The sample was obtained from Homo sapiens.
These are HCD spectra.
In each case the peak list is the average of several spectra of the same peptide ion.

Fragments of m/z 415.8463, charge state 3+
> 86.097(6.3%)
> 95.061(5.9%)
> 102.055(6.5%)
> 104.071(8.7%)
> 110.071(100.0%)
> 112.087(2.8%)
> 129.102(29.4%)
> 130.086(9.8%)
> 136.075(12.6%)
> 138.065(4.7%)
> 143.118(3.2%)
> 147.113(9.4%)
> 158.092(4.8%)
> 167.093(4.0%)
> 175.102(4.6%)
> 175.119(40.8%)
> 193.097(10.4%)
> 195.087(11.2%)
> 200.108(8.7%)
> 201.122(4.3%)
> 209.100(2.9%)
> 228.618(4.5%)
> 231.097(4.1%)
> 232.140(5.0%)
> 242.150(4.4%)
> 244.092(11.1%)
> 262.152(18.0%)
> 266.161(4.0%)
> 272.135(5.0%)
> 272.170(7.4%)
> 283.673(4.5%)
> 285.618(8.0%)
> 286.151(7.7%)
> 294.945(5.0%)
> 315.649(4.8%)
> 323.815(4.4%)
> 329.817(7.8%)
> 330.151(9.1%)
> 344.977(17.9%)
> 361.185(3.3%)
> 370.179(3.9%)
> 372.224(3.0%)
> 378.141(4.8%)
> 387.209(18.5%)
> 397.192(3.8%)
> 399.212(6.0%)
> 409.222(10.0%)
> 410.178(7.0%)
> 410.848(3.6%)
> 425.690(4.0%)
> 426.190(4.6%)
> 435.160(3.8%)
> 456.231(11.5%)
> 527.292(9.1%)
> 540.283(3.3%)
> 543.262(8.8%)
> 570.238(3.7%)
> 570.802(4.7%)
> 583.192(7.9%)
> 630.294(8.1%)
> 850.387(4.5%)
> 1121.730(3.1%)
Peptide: EEHGYSSGHSR
Confidence: confident, 99%
Modified residues: none
Share of listed intensity explained: 54%
Cleavages seen: 8 of 10
Taxon: Homo sapiens
Fragment ions: [(175.119, "y1"), (262.152, "y2"), (399.212, "y3"), (200.108, "y3^2"), (456.231, "y4"), (228.618, "y4^2"), (543.262, "y5"), (272.135, "y5^2"), (630.294, "y6"), (315.649, "y6^2"), (850.387, "y8"), (425.690, "y8^2"), (329.817, "y9^3"), (158.092, "y1-NH3"), (378.141, "b3-H2O"), (435.160, "b4-H2O"), (102.055, "a1"), (231.097, "a2"), (410.178, "precursor-NH3^3"), (167.093, "internal-HG-CO"), (195.087, "internal-HG"), (110.071, "imm(H)"), (112.087, "imm(R-NH3)"), (136.075, "imm(Y)"), (330.151, "y9^3 iso1")]